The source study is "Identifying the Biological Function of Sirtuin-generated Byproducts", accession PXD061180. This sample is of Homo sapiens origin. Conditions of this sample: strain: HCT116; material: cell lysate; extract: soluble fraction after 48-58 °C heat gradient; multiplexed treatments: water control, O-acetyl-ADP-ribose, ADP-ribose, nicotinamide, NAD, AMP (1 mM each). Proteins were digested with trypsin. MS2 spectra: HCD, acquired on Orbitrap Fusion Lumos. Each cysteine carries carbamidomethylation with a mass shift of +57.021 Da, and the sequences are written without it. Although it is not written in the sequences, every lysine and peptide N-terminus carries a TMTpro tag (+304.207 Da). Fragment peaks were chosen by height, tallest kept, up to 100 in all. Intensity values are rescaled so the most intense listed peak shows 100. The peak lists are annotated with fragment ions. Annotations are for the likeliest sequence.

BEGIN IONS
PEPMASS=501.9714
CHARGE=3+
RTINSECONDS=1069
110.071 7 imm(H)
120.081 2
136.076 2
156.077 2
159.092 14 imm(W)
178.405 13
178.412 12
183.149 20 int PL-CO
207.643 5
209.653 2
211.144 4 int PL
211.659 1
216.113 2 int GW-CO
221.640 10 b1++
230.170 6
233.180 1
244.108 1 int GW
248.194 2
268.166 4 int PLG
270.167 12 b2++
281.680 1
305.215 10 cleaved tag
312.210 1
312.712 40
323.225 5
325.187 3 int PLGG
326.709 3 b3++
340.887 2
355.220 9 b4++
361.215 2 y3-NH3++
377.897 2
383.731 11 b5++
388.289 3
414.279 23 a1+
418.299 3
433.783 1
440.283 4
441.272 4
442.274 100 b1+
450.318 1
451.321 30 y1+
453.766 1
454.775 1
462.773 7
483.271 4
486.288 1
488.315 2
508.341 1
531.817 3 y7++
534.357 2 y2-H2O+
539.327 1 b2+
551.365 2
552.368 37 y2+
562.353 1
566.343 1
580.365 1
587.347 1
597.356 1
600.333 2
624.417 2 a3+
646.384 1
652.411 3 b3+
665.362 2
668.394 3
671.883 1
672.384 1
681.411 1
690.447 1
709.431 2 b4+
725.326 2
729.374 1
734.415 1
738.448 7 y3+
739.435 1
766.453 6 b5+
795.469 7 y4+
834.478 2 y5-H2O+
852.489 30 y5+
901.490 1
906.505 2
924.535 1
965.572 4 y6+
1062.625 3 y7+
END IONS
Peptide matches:
* HPLGGWTK [99%]
Monoisotopic mass: 1502.8855 Da
Neutral mass: 1502.892 Da
Cleavage: one end was not made by the enzyme
Residues the ladder does not order: none